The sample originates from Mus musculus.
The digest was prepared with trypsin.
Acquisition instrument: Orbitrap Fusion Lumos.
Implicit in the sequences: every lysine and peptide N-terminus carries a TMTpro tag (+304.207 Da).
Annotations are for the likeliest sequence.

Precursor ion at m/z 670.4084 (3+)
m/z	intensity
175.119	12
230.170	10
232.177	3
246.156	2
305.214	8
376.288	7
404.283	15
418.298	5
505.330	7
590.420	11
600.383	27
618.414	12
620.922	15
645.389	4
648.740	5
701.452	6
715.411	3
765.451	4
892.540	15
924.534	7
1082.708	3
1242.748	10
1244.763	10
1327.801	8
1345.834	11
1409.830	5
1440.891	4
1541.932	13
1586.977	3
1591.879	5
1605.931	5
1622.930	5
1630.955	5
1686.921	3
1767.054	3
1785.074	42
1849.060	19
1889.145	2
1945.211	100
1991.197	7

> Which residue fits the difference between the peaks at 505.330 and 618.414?
Here the gap is 113.084, a match for leucine or isoleucine (L/I) with its residue mass of 113.084.

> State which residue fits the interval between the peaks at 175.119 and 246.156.
gap=71.037; residue=alanine (A); residue mass=71.037

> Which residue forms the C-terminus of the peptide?
That is arginine (R).

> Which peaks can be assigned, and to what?
175.12: y1
246.16: y2
600.38: y5
715.41: y6
1244.76: y8
1605.93: y11
404.28: b1
505.33: b2
618.41: b3
765.45: b4
1409.83: b7
1327.80: y9-CH4SO
1440.89: y10-CH4SO
1541.93: y11-CH4SO
701.45: b4-CH4SO
1345.83: b7-CH4SO
1586.98: b9-CH4SO
376.29: a1
590.42: a3
645.39: internal PKD
305.21: cleaved tag

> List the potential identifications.
VTIM[Oxidation]PKDIQLAR, 0.99

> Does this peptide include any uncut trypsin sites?
1 in total, after K6.